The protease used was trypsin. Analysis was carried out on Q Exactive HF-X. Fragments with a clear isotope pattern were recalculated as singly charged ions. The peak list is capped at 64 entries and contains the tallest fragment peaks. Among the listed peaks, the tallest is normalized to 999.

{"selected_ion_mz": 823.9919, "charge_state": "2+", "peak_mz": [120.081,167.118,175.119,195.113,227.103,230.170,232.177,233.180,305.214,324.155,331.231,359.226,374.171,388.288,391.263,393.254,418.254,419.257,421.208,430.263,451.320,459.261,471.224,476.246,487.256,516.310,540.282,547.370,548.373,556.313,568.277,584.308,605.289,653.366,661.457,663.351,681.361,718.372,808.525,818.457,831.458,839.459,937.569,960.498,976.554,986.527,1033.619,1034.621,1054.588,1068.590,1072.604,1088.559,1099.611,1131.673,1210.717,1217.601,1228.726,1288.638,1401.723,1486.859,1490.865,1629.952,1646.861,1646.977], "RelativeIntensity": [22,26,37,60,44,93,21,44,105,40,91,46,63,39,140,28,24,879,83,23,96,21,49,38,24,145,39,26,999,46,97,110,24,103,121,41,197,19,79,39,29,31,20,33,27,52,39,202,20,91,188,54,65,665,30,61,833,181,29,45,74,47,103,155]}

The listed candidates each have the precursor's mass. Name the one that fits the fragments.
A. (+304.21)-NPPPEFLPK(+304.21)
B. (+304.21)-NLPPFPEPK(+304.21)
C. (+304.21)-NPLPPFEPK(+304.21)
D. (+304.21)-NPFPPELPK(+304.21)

(+304.21)-NPPPEFLPK(+304.21), labeled A. How many b and y ions match? 13 for A, 5 for B, 7 for C and 9 for D.

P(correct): 0.99
Assigned peaks: {"451.320": "y1 +K(+304.21)", "548.373": "y2 +P", "661.457": "y3 +L", "808.525": "y4 +F", "937.569": "y5 +E", "1034.621": "y6 +P", "1131.673": "y7 +P", "1228.726": "y8 +P", "419.257": "b1 +(+304.21)-N", "516.310": "b2 +P", "839.459": "b5 +PPE", "986.527": "b6 +F", "1099.611": "b7 +L", "1210.717": "y8-H2O", "391.263": "a1", "1646.977": "parent", "167.118": "PP-CO internal", "195.113": "PP internal", "227.103": "PE internal", "324.155": "PPE internal", "374.171": "PEF internal", "421.208": "PPPE internal", "471.224": "PPEF internal", "487.256": "PEFL internal", "568.277": "PPPEF internal", "584.308": "PPEFL internal", "681.361": "PPPEFL internal", "120.081": "imm. F", "305.214": "whole tag"}